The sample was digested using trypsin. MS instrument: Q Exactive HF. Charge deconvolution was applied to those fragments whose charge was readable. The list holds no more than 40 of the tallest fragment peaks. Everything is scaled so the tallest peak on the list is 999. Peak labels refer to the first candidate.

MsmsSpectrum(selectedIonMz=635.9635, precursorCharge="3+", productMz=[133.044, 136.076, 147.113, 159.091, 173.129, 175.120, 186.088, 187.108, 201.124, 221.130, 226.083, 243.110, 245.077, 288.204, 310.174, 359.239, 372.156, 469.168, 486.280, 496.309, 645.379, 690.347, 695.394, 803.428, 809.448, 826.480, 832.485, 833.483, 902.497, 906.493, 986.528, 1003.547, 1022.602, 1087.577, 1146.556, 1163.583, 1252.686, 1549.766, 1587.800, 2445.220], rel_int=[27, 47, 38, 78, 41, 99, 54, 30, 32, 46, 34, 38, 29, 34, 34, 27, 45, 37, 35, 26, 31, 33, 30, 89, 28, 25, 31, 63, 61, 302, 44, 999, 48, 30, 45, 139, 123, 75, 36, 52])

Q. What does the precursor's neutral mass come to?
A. The calculation (m/z − 1.00728) × 3 returns 1904.869 Da.

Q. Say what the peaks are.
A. {"175.120": "y1", "288.204": "y2", "359.239": "y3", "695.394": "y6", "809.448": "y7", "906.493": "y8", "1003.547": "y9", "1163.583": "y10", "243.110": "b3", "372.156": "b4", "986.528": "y9-NH3", "1146.556": "y10-NH3", "226.083": "b3-NH3", "469.168": "b5-NH3", "186.088": "internal-NA", "133.044": "Imm-C(cam)", "159.091": "Imm-W"}

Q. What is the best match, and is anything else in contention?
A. AGNENAWC(cam)PPNAQHALR
Chance of being right: 99%
Competing matches: none found

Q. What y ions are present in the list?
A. y1, y2, y3, y6, y7, y8, y9 and y10.

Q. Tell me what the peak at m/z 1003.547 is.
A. It is y9 at m/z 1003.547: the last 9 residues (PPNAQHALR), charge 1+.